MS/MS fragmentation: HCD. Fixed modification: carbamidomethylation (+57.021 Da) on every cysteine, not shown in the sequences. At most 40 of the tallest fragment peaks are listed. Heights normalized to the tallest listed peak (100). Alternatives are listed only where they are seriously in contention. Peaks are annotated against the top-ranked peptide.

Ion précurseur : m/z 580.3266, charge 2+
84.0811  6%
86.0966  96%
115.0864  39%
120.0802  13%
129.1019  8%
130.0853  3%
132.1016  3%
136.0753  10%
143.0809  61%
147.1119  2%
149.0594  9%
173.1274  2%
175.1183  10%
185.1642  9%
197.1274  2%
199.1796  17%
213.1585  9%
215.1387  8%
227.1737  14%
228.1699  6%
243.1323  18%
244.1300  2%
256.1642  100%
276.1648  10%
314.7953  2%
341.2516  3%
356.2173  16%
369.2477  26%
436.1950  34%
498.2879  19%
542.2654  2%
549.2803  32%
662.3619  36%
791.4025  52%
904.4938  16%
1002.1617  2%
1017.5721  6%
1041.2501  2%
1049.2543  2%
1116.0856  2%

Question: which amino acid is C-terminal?
Arginine (R).

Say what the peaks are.
175.1183 = y1 +R | 276.1648 = y2 +T | 436.1950 = y3 +C | 549.2803 = y4 +L | 662.3619 = y5 +I | 791.4025 = y6 +E | 904.4938 = y7 +I | 1017.5721 = y8 +L | 143.0809 = b1 +(carb)-V | 256.1642 = b2 +L | 369.2477 = b3 +I | 498.2879 = b4 +E | 115.0864 = a1 | 228.1699 = a2 | 341.2516 = a3 | 199.1796 = internal LI-CO | 215.1387 = internal IE-CO | 227.1737 = internal LI | 243.1323 = internal IE | 356.2173 = internal LIE | 86.0966 = Imm-L/I

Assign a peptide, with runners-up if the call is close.
(carb)-VLIEILCTR (confidence 99%)

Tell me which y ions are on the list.
y1, y2, y3, y4, y5, y6, y7 and y8.

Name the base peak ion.
The annotation at m/z 256.1642 is b2, which stands for the first 2 residues (VL), charge 1+.